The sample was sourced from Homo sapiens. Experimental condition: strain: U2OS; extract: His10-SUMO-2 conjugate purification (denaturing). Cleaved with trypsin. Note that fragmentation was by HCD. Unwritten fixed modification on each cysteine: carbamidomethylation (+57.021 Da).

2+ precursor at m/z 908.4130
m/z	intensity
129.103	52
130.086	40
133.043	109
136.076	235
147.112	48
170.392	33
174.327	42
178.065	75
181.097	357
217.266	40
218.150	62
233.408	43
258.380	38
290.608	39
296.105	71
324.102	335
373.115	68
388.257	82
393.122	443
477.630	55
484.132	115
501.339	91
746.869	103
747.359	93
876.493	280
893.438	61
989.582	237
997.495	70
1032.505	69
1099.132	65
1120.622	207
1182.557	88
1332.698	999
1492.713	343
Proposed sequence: YCCPDMINNFLGLAK (confidence 99%)
PTMs: only the fixed ones
Elemental formula: C79H122N20O23S3
Theoretical neutral mass: 1814.8154 Da
Precursor error: -2.2 ppm
Bond coverage: 9 of 14
Neutral mass: 1814.811 Da
Stretches of unproven order: Y1-C2, P4-D5, N8-F10, G12-L13
Assignments: 129.103 y1-H2O | 130.086 y1-NH3 | 133.043 C(cam) immonium | 136.076 Y immonium | 147.112 y1 | 218.150 y2 | 296.105 a2 | 324.102 b2 | 373.115 int(CPD) | 388.257 y4 | 484.132 b3 | 501.339 y5 | 746.869 y13++ | 876.493 y8 | 989.582 y9 | 1120.622 y10 | 1332.698 y12 | 1492.713 y13